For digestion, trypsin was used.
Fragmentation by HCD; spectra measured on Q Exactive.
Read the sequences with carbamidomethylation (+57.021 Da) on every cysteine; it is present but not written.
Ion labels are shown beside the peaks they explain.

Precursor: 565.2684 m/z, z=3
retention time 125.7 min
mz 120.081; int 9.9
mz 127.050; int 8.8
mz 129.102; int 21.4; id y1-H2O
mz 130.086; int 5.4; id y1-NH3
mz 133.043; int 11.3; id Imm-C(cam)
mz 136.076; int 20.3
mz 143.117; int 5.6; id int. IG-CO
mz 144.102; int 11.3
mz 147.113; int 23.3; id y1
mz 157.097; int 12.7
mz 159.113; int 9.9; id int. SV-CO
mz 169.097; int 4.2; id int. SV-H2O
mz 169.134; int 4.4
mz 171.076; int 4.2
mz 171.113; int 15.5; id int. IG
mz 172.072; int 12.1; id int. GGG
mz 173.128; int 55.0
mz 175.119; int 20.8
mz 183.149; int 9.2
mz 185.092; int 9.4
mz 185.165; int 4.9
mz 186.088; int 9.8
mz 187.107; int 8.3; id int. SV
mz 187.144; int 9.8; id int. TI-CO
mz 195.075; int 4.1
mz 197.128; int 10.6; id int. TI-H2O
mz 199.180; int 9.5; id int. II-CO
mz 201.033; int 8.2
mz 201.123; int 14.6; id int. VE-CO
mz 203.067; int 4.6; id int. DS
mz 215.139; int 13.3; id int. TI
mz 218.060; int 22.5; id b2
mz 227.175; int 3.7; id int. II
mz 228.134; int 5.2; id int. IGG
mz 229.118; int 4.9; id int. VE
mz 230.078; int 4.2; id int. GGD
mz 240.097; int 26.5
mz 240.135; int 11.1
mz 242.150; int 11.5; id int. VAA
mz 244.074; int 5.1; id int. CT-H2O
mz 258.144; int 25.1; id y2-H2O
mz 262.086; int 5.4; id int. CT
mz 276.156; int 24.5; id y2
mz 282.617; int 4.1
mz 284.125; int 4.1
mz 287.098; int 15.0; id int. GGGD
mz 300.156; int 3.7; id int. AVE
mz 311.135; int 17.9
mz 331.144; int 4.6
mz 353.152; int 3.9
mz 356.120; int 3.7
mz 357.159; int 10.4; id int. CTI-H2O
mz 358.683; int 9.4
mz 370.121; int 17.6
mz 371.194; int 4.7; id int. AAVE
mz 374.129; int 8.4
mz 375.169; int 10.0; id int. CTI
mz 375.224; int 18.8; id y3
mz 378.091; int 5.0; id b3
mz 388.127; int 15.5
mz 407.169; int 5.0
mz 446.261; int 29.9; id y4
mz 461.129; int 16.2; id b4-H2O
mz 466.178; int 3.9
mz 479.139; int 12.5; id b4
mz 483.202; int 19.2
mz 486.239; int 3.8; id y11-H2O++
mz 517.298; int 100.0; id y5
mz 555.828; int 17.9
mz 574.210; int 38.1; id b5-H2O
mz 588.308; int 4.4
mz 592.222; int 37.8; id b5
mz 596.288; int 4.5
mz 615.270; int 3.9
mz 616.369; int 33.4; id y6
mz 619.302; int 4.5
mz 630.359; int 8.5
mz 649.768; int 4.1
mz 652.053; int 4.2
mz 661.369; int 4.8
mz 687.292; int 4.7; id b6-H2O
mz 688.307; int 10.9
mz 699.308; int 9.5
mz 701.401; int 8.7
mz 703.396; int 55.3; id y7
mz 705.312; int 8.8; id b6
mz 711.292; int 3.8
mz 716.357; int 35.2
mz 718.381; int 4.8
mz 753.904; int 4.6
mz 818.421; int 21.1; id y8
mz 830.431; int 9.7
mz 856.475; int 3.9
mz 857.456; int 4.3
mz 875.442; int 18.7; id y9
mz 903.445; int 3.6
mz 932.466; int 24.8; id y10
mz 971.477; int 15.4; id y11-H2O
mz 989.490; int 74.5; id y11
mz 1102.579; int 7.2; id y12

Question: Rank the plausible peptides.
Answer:
- GCCTIIGGGDSVAAVEK, probability 99%